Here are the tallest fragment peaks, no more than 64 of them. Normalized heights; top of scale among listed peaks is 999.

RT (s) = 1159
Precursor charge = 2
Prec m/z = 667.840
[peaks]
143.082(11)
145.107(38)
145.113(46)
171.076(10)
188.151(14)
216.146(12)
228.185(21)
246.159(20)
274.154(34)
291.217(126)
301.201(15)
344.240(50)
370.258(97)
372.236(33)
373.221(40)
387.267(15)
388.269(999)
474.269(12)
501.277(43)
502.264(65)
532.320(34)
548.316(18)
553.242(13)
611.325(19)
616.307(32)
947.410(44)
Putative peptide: [iTRAQ4plex]-EVENSEDPK[iTRAQ4plex] - secure, 99%
Modifications: an iTRAQ 4-plex tag on the N-terminus and an iTRAQ 4-plex tag on K9
Matched intensity: 79%
Cleavages seen: 6 of 8
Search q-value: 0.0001
From protein: Vinculin (VCL, P18206)
Matched peaks: 291.217 = y1 | 388.269 = y2 | 274.154 = b1 | 373.221 = b2 | 502.264 = b3 | 616.307 = b4 | 947.410 = b7 | 370.258 = y2-H2O | 246.159 = a1 | 474.269 = a3

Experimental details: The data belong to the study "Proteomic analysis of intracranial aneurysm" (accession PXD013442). The sample comes from Homo sapiens. Pooled tissue disrupted in liquid nitrogen, lysed in 0.5% SDS/100 mM TEAB, BCA assay; serum pooled and depleted with MARS-14 column; iTRAQ labelling; LC-MS/MS on LTQ Orbitrap. Digestion enzyme: trypsin. The peptide ions were fragmented by HCD; the mass spectrometer was LTQ Orbitrap.